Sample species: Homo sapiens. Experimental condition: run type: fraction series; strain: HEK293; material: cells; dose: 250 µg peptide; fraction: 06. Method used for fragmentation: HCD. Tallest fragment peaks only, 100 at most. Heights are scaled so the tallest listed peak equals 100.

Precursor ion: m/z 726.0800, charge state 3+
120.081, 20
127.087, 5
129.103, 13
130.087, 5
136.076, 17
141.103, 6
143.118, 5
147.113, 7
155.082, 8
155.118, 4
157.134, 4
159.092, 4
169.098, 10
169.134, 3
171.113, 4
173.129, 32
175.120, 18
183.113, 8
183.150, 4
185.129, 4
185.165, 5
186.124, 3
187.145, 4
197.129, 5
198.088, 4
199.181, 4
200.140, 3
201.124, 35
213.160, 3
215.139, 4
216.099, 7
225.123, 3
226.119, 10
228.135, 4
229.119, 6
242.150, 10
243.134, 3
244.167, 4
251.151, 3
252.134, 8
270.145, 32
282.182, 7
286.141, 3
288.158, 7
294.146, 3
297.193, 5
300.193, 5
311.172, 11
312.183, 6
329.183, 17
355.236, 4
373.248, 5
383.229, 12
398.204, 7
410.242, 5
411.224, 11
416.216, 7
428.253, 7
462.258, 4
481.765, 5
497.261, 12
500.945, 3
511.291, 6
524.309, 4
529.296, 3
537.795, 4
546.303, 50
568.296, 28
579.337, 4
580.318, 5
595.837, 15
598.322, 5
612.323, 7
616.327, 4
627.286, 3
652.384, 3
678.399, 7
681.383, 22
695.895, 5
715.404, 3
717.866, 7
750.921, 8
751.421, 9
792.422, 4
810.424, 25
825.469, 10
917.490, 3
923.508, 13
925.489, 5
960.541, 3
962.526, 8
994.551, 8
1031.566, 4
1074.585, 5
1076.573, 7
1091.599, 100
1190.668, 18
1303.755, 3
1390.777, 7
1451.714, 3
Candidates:
  KKISSIQ(+0.98)SIVPALEIANAHR, 0.80
  KKISSIQSIVPALEIANAHR isolated at M+1, 0.10
Source protein: 60 kDa heat shock protein, mitochondrial (HSPD1, P10809); Species: Homo sapiens; Neutral mass: 2175.218 Da
Fragment annotation (best match):
mz,ion
129.10,b2^2
141.10,PA-CO internal
157.13,AL-CO internal
169.10,PA internal
169.13,VP-CO internal
173.13,IS-CO internal
175.12,y1
183.11,IS-H2O internal
185.13,AL internal
185.17,IV-CO internal
197.13,VP internal
201.12,IS internal
213.16,IV internal
215.14,IQ(+0.98)-CO internal
243.13,IQ(+0.98) internal
270.15,ISS-H2O internal
282.18,PAL internal
288.16,ISS internal
300.19,SIV internal
411.22,PALE internal
428.25,b8-H2O^2
462.26,y8^2
497.26,y4
524.31,PALEI internal
537.80,y10-NH3^2
546.30,y10^2
568.30,y5
595.84,y11^2
652.38,y12^2
681.38,y6
695.90,y13^2
810.42,y7
923.51,y8
960.54,y18^2
994.55,y9
1091.60,y10
1190.67,y11
1303.76,y12
1390.78,y13